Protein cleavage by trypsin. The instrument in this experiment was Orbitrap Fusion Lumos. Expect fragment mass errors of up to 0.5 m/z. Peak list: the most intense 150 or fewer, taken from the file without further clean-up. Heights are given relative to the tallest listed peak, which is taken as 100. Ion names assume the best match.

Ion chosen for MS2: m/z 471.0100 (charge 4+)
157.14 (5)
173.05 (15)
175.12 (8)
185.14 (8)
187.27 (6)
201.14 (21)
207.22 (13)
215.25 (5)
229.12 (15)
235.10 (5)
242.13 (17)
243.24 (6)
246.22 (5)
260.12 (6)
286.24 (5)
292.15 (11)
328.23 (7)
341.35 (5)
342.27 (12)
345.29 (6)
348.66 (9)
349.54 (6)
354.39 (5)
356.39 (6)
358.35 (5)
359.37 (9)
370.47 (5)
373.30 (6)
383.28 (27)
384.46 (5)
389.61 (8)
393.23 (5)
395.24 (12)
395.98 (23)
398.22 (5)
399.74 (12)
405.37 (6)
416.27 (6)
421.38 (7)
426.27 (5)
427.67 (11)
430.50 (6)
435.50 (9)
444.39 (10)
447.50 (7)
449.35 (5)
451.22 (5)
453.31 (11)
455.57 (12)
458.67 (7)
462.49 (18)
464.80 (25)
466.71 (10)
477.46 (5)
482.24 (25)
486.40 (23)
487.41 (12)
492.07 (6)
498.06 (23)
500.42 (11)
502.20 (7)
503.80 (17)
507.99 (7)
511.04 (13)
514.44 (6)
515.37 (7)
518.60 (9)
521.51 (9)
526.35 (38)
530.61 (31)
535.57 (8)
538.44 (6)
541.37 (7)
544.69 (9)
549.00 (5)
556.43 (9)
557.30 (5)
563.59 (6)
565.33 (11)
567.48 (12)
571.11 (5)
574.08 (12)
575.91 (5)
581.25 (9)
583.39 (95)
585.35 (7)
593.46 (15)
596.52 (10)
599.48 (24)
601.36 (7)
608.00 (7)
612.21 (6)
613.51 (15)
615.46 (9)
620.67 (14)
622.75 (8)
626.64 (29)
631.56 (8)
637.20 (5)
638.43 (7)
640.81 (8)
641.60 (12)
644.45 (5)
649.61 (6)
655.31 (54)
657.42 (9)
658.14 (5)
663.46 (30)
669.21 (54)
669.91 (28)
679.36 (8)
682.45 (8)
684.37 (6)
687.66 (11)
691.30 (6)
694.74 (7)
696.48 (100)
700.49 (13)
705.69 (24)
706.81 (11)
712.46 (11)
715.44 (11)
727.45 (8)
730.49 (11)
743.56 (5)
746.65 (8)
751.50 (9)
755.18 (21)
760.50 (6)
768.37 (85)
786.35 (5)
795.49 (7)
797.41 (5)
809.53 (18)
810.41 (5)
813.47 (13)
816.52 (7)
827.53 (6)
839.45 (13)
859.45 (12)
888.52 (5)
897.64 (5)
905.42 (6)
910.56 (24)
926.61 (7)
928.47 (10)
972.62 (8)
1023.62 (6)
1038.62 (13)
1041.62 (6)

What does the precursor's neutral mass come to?
Mass (neutral) 1880.011 Da, computed as (m/z − 1.00728) × 4.

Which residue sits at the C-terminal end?
The residue is arginine (R).

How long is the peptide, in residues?
Peptide length = 17 residues.

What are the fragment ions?
175.12: y1, 246.22: y2, 383.28: y3, 482.24: y4, 583.39: y5, 696.48: y6, 809.53: y7, 910.56: y8, 1038.62: y9, 705.69: y12 2+, 755.18: y13 2+, 260.12: b3, 373.30: b4, 601.36: b6, 715.44: b7, 486.40: b9 2+, 593.46: b11 2+, 700.49: b13 2+, 157.14: y1-H2O, 229.12: y2-NH3, 565.33: y5-H2O, 242.13: b3-H2O, 384.46: y3 isotope, 810.41: y7 isotope

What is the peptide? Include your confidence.
1) GSDLVENKQTLITVHAR (very strong, 99%)